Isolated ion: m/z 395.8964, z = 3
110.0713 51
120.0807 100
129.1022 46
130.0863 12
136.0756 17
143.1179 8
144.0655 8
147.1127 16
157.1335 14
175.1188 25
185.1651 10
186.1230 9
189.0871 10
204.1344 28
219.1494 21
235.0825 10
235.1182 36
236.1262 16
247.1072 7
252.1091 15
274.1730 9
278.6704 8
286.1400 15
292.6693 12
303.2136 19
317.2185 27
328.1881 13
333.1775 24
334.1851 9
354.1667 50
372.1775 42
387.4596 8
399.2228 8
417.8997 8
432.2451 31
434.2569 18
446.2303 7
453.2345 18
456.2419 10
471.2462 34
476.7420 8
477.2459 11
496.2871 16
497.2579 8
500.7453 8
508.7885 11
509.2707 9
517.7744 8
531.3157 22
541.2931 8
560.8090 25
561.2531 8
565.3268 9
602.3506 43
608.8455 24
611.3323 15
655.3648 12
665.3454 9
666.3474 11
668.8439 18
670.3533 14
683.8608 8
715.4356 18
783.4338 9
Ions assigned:
* 147.1127 = y1 +K
* 204.1344 = y2 +G
* 317.2185 = y3 +L
* 432.2451 = y4 +D
* 531.3157 = y5 +V
* 602.3506 = y6 +A
* 715.4356 = y7 +L
* 235.1182 = b2 +HP
* 372.1775 = b3 +H
* 471.2462 = b4 +V
* 236.1262 = b4²⁺
* 292.6693 = b5²⁺ +L
* 655.3648 = b6 +A
* 328.1881 = b6²⁺
* 129.1022 = y1-H2O
* 130.0863 = y1-NH3
* 186.1230 = y2-H2O
* 354.1667 = b3-H2O
* 453.2345 = b4-H2O
* 286.1400 = AVD internal
* 334.1851 = PHV internal
* 399.2228 = LAVD internal
* 110.0713 = Imm-H
Possible identities:
1) HPHVLAVDLGK - confident
Modifications: none | Theoretical neutral mass: 1184.6666 Da | Precursor error: +0.7 ppm | Matched intensity: 49% | Protein: beta-galactosidase (Amuc_0824, B2UQC2) | Location: 1165-1175 | Taxon: Akkermansia muciniphila | Measured neutral mass: 1184.667 Da | Order taken from the database: H1-P2

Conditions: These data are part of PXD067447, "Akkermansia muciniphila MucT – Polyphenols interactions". The sample comes from Akkermansia muciniphila ATCC BAA-835. The sample: strain: MucT (ATCC BAA-835); material: cells; medium: basal medium; treatment: vehicle control; time: 12 h. Proteins were cut into peptides with trypsin. Measured on Orbitrap Exploris 480 (HCD).